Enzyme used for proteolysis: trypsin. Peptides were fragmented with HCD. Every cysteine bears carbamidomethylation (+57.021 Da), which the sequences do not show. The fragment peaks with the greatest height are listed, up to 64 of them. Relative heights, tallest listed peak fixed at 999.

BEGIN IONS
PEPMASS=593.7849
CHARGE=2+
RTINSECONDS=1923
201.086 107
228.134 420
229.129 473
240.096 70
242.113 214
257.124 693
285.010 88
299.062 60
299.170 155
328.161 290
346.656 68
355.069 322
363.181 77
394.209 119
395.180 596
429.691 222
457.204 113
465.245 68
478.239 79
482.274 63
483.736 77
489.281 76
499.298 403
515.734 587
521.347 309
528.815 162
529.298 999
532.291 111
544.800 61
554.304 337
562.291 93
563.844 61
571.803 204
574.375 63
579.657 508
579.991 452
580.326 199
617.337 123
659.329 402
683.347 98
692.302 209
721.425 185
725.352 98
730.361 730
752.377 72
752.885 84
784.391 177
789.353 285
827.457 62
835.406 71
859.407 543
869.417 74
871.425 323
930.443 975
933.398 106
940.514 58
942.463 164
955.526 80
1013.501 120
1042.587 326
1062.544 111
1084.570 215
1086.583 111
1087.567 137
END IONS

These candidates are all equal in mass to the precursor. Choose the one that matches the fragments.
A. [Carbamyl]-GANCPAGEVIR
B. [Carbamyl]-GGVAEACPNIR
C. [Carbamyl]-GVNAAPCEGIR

B.

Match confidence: confident
Fragment ions: y(8) 930.443; y(6) 730.361; b(3) 257.124; y(7) 859.407; a(3) 229.129; int. GVA 228.134; y(4) 499.298; y(5) 659.329; b(4) 328.161; b(5) 457.204; y(4)-NH3 482.274